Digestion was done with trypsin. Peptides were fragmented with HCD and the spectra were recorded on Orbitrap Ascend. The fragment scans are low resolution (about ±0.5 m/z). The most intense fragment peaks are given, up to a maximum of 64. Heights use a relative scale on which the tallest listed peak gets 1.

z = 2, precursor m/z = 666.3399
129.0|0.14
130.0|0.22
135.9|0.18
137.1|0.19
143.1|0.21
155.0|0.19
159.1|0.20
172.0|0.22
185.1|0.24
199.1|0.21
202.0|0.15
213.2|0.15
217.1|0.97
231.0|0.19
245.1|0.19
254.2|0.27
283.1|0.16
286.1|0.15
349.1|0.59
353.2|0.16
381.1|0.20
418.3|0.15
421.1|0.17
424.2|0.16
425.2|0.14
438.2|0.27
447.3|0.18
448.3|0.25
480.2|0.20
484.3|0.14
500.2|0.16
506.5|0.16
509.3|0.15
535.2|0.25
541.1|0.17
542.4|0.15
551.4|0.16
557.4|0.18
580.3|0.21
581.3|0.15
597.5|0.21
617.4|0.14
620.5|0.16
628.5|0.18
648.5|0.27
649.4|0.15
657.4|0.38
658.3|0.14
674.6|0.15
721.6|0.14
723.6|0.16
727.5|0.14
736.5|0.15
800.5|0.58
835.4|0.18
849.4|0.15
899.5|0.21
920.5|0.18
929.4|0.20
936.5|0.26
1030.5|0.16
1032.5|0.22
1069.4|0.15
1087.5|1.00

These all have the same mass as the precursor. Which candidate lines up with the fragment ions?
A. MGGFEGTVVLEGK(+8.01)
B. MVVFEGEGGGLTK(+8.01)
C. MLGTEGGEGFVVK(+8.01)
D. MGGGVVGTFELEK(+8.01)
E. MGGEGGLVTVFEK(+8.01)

The answer is C.

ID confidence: firm
Annotation:
y11 1087.5
a2 217.1
y8 800.5
precursor-H2O(2+) 657.4
y2 254.2
y9 929.4
b2 245.1
y1-H2O 137.1
y1 155.0
y5 557.4
y10 1030.5
y3 353.2
y4 500.2